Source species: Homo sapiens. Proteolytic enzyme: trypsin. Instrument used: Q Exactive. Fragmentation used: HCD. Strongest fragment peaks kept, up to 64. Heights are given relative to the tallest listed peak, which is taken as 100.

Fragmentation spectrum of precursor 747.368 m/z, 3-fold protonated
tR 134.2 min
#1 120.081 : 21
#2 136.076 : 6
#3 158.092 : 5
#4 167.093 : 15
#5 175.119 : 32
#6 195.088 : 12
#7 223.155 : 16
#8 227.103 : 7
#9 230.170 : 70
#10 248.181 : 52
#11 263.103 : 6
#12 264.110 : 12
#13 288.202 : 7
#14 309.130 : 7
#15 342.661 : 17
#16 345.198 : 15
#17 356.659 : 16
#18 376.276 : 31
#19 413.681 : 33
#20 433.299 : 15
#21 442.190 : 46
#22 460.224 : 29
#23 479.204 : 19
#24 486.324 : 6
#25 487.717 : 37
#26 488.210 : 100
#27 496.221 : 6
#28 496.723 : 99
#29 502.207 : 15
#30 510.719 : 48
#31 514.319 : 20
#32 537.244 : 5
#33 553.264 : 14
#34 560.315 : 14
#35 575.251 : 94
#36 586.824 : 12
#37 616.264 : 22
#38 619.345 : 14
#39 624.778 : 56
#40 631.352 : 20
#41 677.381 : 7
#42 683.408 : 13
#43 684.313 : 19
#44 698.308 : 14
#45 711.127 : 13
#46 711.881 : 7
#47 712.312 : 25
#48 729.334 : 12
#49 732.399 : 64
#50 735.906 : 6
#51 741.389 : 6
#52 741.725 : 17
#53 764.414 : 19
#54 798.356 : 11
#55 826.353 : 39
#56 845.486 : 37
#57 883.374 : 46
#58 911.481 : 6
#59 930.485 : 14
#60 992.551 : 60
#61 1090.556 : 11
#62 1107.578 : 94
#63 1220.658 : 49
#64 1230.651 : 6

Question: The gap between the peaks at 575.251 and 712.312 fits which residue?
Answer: The spacing comes out at 137.061. That corresponds to histidine (H), residue mass 137.059.

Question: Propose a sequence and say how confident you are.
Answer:
* (tmt)-DDDHNGHIDFITAASNLR, firm

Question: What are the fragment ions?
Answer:
- imm F, 120.08
- y(1)-17, 158.09
- int. GH-28, 167.09
- y(1), 175.12
- int. GH, 195.09
- whole tag, 230.17
- int. DF, 263.10
- y(2), 288.20
- int. HNG, 309.13
- b(1), 345.20
- b(4)^2+, 356.66
- b(5)^2+, 413.68
- b(6)^2+, 442.19
- b(2), 460.22
- b(7)-17^2+, 502.21
- b(7)^2+, 510.72
- y(5), 560.32
- b(3), 575.25
- b(9)-17^2+, 616.26
- b(9)^2+, 624.78
- y(6), 631.35
- a(4), 684.31
- b(10)^2+, 698.31
- b(4), 712.31
- y(7), 732.40
- a(5), 798.36
- b(5), 826.35
- y(8), 845.49
- b(6), 883.37
- y(9), 992.55
- y(10)-17, 1090.56
- y(10), 1107.58
- y(11), 1220.66

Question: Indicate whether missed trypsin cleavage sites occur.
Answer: None.